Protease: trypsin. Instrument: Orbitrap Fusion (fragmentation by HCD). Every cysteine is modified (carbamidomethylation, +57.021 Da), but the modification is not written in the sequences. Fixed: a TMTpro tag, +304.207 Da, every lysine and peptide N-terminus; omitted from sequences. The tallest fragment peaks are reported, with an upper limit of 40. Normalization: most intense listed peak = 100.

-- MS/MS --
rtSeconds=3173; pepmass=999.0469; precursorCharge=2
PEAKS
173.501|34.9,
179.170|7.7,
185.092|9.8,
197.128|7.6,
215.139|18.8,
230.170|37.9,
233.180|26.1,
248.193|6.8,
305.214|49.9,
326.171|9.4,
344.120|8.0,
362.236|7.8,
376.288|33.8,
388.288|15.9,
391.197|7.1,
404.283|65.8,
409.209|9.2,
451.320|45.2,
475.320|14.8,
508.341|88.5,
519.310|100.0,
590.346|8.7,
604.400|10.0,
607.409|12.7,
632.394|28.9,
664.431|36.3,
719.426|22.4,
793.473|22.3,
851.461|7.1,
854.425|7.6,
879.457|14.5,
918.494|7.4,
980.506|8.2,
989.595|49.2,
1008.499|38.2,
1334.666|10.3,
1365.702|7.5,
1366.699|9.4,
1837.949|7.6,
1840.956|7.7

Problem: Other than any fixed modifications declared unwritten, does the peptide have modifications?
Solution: No, none.

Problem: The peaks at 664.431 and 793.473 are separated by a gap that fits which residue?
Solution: The gap is 129.042, which matches glutamate (E), residue mass 129.043.

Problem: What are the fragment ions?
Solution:
mz,ion
451.320,y1 +K
508.341,y2 +G
607.409,y3 +V
664.431,y4 +G
793.473,y5 +E
989.595,y7 +PV
1365.702,y10 +SCE
404.283,b1 +V
519.310,b2 +D
632.394,b3 +I
719.426,b4 +S
879.457,b5 +C
1008.499,b6 +E
376.288,a1
604.400,a3
851.461,a5
980.506,a6
197.128,internal PV
326.171,internal EPV
305.214,tag ion
1366.699,y10 M+1

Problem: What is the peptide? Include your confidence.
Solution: VDISCEPVEGVGK
ID confidence: near certain, 99%

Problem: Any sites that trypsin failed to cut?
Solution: No missed sites.

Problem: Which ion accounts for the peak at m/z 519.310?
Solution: It is b2 at m/z 519.310: the first 2 residues (VD), charge 1+.

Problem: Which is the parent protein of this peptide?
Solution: TP53-binding protein 1 (Tp53bp1, F1M842), residues 769 to 781.

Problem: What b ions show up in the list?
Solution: b1, b2, b3, b4, b5 and b6.